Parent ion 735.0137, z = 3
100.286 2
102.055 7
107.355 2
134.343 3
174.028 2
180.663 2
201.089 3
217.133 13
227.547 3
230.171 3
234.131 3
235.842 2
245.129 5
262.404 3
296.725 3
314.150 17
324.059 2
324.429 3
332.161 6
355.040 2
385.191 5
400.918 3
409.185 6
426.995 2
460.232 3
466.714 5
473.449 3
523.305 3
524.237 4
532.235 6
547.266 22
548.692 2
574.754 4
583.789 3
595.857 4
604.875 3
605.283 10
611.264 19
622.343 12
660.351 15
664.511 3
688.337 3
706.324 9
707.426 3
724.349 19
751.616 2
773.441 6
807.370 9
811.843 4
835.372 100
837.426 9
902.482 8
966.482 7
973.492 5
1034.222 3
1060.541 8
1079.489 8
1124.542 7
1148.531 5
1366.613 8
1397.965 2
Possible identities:
1. [+229.1629]-MEDTEPFSAELLSAMM[+15.9949]R (prob. 50%)
2. [+229.1629]-MEDTEPFSAELLSAM[+15.9949]MR (prob. 45%)
Neutral mass: 2202.019 Da
Matched peaks (first sequence): b5 (835.372), y5-64 (547.266), y6 (724.349), y5 (611.264), int(PFS-18) (314.150), y6-64 (660.351), int(PF-28) (217.133), b3 (605.283), b4 (706.324), y7 (837.426), b10 (1366.613), b7 (1079.489), y8-64 (902.482), y10-64 (1060.541), y10 (1124.542), y8 (966.482), immonium E (102.055), int(PFS) (332.161), b8-18 (1148.531), int(PF) (245.129), y4 (524.237), int(AE) (201.089), y4-64 (460.232), tag ion (230.171)

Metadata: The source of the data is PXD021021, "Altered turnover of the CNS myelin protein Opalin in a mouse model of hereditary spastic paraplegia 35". Origin (species): Mus musculus. Conditions of this sample: material: brain myelin; mixed conditions: wild type and FA2H knockout at 6, 13 and 17 months. The peptides come from proteins digested with trypsin. Instrument = LTQ Orbitrap Velos. Charge deconvolution was applied to those fragments whose charge was readable.